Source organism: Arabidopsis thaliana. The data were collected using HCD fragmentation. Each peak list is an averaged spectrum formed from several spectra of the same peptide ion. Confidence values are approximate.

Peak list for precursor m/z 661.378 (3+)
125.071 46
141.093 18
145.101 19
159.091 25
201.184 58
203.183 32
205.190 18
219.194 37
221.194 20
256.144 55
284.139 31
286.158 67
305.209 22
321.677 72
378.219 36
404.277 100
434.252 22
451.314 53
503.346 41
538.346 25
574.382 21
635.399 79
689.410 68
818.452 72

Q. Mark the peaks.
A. 451.314 = y1; 538.346 = y2; 635.399 = y3; 404.277 = b1; 503.346 = b2; 574.382 = b3; 689.410 = b4; 818.452 = b5; 256.144 = int(PW-CO); 284.139 = int(PW); 159.091 = immonium W; 305.209 = tag ion

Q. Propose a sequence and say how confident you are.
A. (+304.21)-VVADEFVPWPSK(+304.21) - 0.99